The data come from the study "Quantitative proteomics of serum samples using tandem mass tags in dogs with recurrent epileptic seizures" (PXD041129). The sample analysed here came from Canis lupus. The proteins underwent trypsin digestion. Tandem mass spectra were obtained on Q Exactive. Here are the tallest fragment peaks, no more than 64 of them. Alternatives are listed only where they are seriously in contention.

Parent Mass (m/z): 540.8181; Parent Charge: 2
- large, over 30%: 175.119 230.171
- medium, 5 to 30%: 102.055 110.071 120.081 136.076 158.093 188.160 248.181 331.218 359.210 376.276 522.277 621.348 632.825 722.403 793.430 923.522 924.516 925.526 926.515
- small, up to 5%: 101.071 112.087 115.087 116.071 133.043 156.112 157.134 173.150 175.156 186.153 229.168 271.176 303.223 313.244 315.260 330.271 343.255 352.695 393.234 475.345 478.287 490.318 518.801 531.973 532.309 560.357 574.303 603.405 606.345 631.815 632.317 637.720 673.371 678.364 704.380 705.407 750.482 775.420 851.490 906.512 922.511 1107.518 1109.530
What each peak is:
m/z 230.171: intact tag
m/z 175.119: y1
m/z 722.403: b4
m/z 793.430: b5
m/z 158.093: y1-NH3
m/z 331.218: a1
m/z 522.277: b2
m/z 621.348: b3
m/z 359.210: b1
m/z 102.055: immonium E
m/z 136.076: immonium Y
m/z 271.176: y2-NH3
m/z 112.087: immonium R-NH3
m/z 704.380: b4-H2O
m/z 906.512: b6
m/z 705.407: y6-NH3
m/z 775.420: b5-H2O
m/z 532.309: prec-NH3^2
Candidate: [TMT6plex]-EYVTALR (99%)
Calculated monoisotopic mass: 1079.6178 Da | Explained intensity: 49% | Bond coverage: 6 of 6 | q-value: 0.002 | Observed mass: 1079.622 Da | Termini: one end was not made by the enzyme